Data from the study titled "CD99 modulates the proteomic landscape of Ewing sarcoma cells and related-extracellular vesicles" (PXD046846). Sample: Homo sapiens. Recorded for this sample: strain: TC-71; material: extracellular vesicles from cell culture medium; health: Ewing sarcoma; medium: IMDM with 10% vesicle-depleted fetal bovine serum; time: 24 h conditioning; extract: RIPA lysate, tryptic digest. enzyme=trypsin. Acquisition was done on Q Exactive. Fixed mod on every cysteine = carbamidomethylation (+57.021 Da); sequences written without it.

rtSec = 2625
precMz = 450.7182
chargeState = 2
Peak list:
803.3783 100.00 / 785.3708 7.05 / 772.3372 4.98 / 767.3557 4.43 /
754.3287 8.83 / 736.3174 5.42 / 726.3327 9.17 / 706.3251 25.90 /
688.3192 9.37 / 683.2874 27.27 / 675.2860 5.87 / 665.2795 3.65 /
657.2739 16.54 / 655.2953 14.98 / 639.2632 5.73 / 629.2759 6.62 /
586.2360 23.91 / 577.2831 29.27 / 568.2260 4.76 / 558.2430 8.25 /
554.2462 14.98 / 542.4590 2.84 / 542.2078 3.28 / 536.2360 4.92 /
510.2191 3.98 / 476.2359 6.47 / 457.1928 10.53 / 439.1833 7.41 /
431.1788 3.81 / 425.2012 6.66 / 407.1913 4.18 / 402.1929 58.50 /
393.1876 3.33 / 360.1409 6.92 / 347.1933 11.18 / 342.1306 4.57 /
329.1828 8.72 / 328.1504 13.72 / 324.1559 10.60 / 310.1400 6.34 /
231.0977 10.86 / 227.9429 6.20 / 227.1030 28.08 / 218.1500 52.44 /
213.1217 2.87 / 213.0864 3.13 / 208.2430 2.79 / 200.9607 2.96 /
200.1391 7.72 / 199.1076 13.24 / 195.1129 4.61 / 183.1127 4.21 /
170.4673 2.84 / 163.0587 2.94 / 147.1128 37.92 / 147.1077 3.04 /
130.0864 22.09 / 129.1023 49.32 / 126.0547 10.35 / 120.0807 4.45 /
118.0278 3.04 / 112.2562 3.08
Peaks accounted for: 147.1128 y1, 218.1500 y2, 347.1933 y3, 476.2359 y4, 577.2831 y5, 706.3251 y6, 803.3783 y7, 402.1929 y7^2, 195.1129 b2, 324.1559 b3, 425.2012 b4, 554.2462 b5, 683.2874 b6, 754.3287 b7, 129.1023 y1-H2O, 130.0864 y1-NH3, 200.1391 y2-H2O, 329.1828 y3-H2O, 688.3192 y6-H2O, 785.3708 y7-H2O, 393.1876 y7-H2O^2, 407.1913 b4-H2O, 536.2360 b5-H2O, 665.2795 b6-H2O, 736.3174 b7-H2O, 655.2953 a6, 726.3327 a7, 199.1076 internal PE-CO, 213.0864 internal ET-H2O, 227.1030 internal PE, 231.0977 internal ET, 310.1400 internal PET-H2O, 328.1504 internal PET, 342.1306 internal ETE-H2O, 360.1409 internal ETE, 431.1788 internal TEEA, 457.1928 internal PETE, 586.2360 internal PETEE, 657.2739 internal PETEEA
Sequence: PPETEEAK (almost certain)
Mass error: -2.0 ppm | Backbone bonds with an ion: 7 of 7 | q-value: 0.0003 | Source protein: Apolipoprotein B-100 (APOB, P04114) | Organism: Homo sapiens | Measured neutral mass: 899.422 Da | Stretches of unproven order: none